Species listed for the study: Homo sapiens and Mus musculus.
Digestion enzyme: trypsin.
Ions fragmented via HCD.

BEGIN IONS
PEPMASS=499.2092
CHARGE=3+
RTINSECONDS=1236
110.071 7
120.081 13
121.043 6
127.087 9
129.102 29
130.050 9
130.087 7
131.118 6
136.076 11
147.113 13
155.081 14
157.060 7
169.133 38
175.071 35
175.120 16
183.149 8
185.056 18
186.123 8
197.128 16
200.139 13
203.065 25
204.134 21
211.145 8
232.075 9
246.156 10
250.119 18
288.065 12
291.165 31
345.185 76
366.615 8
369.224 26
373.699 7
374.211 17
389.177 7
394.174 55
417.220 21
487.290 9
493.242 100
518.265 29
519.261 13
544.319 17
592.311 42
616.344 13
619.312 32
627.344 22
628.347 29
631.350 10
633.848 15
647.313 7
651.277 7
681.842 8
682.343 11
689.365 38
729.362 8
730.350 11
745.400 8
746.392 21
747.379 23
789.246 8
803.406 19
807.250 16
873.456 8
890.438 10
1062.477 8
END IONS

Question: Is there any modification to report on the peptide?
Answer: None to report.

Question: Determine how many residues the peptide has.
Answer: 16 residues in total.

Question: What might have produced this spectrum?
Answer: DSCQGDSGGPVVCSGK
Confidence: 99%

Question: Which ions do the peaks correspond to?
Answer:
127.087: internal-GP-CO
129.102: y1-H2O
130.087: y1-NH3
147.113: y1
155.081: internal-GP
169.133: internal-PV-CO
175.071: a2
185.056: b2-H2O
186.123: y2-H2O
197.128: internal-PV
203.065: b2
204.134: y2
232.075: internal-CQ
288.065: b3-H2O
291.165: y3
345.185: y7^2+
373.699: y8^2+
394.174: y4
493.242: y5
592.311: y6
689.365: y7
729.362: y8-NH3
746.392: y8
789.246: b9-H2O
803.406: y9
807.250: b9
890.438: y10
1062.477: y12